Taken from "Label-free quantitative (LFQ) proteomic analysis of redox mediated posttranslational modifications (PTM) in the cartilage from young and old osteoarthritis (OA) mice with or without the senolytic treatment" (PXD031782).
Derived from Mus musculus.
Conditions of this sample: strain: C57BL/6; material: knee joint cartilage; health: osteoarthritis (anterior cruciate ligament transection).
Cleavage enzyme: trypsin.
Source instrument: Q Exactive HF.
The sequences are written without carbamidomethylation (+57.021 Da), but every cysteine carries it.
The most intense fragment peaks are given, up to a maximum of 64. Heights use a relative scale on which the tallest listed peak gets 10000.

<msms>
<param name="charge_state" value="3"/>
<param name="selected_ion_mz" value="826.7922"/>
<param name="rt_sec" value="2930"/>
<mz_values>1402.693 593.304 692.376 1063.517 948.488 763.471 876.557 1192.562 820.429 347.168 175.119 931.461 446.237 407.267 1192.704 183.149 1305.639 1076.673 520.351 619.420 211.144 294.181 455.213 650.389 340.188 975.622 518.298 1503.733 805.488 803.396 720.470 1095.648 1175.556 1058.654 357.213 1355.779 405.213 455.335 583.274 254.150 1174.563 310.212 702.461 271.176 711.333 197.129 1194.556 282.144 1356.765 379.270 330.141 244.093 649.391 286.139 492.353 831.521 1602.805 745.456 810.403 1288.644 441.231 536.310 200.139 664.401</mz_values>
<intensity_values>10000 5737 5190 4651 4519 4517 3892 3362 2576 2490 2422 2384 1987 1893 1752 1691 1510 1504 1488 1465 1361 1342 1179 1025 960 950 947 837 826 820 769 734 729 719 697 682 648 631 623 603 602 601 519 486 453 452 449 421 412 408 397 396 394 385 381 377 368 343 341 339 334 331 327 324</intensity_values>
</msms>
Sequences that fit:
- VKEPPVLIVTPLEDQQVFVGDR | near certain
PTMs: none
Formula: C113H184N28O34
Error: +0.7 ppm
Cleavages seen: 16 of 21
Source protein: Myosin-binding protein C, fast-type (Mybpc2, Q5XKE0)
Position in protein: 336-357
Protein's organism: Mus musculus
Precursor neutral mass: 2477.355 Da
Peptide ends: one end was not made by the enzyme
Stretches of unproven order: V1-E3, P4-V6, G20-D21
Peak assignments: y1 at 175.119; PV internal at 197.129; b2-NH3 at 211.144; DQ internal at 244.093; PPV internal at 294.181; PVL internal at 310.212; y3-NH3 at 330.141; b3-NH3 at 340.188; y3 at 347.168; b3 at 357.213; PPVL internal at 407.267; TPLE internal at 441.231; y4 at 446.237; PLED internal at 455.213; PPVLI internal at 520.351; PLEDQ internal at 583.274; y5 at 593.304; PPVLIV internal at 619.420; b6 at 650.389; y6 at 692.376; PLEDQQ internal at 711.333; b7-H2O at 745.456; b7 at 763.471; y7-NH3 at 803.396; y7 at 820.429; b8 at 876.557; y8-NH3 at 931.461; y8 at 948.488; b9 at 975.622; b10-H2O at 1058.654; y9 at 1063.517; b10 at 1076.673; y10-H2O at 1174.563; y10-H2O 13C at 1175.556; y10 at 1192.562; y11 at 1305.639; y12 at 1402.693; y13 at 1503.733; y14 at 1602.805